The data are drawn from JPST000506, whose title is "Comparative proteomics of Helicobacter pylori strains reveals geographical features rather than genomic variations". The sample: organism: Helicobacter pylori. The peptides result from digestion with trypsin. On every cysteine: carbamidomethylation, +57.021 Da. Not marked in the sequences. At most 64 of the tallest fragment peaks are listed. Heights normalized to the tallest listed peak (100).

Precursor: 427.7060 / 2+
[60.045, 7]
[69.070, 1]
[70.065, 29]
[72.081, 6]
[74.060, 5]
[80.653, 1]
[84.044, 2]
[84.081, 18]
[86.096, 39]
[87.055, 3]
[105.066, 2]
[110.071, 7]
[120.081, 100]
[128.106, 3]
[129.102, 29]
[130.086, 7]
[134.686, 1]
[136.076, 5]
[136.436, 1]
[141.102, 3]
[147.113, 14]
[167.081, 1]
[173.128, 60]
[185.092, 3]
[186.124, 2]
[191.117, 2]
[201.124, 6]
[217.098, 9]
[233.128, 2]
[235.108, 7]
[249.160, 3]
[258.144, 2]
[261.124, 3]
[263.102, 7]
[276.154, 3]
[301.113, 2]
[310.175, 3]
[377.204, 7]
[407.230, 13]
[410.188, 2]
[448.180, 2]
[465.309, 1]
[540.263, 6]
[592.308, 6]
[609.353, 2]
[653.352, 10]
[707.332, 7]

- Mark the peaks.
  P immonium at 70.065, K-NH3 immonium at 84.081, N immonium at 87.055, F immonium at 120.081, y1-H2O at 129.102, y1-NH3 at 130.086, Y immonium at 136.076, y1 at 147.113, int PY-CO at 233.128, a2 at 235.108, int PY at 261.124, b2 at 263.102, int DAN at 301.113, y2 at 310.175, y3 at 407.230, b4 at 448.180, y5 at 592.308, y6 at 707.332

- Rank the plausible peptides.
  FDANPYK
Confidence in the match: almost certain
Also possible: none